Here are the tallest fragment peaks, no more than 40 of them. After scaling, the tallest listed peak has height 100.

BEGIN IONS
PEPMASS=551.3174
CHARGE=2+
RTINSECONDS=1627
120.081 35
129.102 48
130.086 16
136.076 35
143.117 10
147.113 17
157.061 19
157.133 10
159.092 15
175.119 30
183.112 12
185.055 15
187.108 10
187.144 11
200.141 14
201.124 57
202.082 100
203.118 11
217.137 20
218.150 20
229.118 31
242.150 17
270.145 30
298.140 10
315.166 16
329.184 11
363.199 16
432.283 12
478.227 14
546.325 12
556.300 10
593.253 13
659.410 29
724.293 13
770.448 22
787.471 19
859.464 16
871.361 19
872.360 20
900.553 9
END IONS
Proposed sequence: SNIQLNTIAK
Match confidence: secure
Elemental formula: C47H84N14O16; Calculated mass: 1100.6190 Da; Precursor mass error: +1.2 ppm; Intensity explained: 53%; Backbone bonds with an ion: 7 of 9; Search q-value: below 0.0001; Species: Mus musculus; Measured neutral mass: 1100.620 Da; Termini: one end was not made by the enzyme; Order taken from the database: S1-N2, T7-I8
Ion assignments:
  147.113 y1
  218.150 y2
  432.283 y4
  546.325 y5
  659.410 y6
  787.471 y7
  900.553 y8
  202.082 b2
  315.166 b3
  129.102 y1-H2O
  130.086 y1-NH3
  200.141 y2-H2O
  201.124 y2-NH3
  770.448 y7-NH3
  185.055 b2-NH3
  298.140 b3-NH3
  242.150 internal-IQ
  329.184 internal-LNT

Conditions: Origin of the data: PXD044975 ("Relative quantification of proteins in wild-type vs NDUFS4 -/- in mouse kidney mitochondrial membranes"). This one is from Mus musculus. Conditions of this sample: material: kidney mitochondrial membranes; genotype: wild type; health: healthy; time: age 4-5 weeks. The peptides result from digestion with trypsin. Data were collected with HCD fragmentation on Q Exactive HF.